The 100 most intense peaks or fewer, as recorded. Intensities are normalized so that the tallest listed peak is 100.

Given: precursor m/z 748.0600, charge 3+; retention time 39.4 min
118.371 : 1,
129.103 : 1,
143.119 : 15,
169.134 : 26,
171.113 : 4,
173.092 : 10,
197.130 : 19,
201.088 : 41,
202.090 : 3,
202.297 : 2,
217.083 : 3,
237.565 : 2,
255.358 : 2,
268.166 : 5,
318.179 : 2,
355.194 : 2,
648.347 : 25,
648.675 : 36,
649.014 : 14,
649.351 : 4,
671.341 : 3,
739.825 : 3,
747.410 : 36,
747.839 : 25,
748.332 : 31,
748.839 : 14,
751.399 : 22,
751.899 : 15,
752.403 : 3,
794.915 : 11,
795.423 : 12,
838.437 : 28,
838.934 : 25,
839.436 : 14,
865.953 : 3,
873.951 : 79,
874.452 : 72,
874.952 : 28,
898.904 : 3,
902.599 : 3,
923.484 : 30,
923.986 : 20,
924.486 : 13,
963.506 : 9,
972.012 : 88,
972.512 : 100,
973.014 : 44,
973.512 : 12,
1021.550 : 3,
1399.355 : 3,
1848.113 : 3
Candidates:
  AEVPVASSPITTRWQQSQTR [90%]
PTMs: none
Molecular formula: C96H156N30O32
Mass error: +3.6 ppm
Share of listed intensity explained: 77%
Bonds covered: 7 of 19
From protein: Cell division cycle protein 20 homolog B (CDC20B, Q86Y33)
Residues: 64-83
Organism: Homo sapiens
Observed mass: 2241.158 Da
Peaks accounted for: 143.119 -> int(VA-CO), 169.134 -> int(VP-CO), 171.113 -> int(VA), 173.092 -> a2, 197.130 -> int(VP), 201.088 -> b2, 202.090 -> b2+i, 268.166 -> int(PVA), 648.347 -> y17³⁺, 751.399 -> y12²⁺, 751.899 -> y12²⁺+i, 752.403 -> y12²⁺+2i, 794.915 -> y13²⁺, 795.423 -> y13²⁺+i, 838.437 -> b9, 839.436 -> b9+i, 873.951 -> y15²⁺, 874.452 -> y15²⁺+i, 874.952 -> y15²⁺+2i, 923.484 -> y16²⁺, 923.986 -> y16²⁺+i, 924.486 -> y16²⁺+2i, 963.506 -> y17-NH3²⁺, 972.012 -> y17²⁺, 972.512 -> y17²⁺+i, 973.014 -> y17²⁺+2i, 973.512 -> y17²⁺+3i, 1021.550 -> y18²⁺

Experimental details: Sample species: Homo sapiens. Note that fragmentation was by HCD.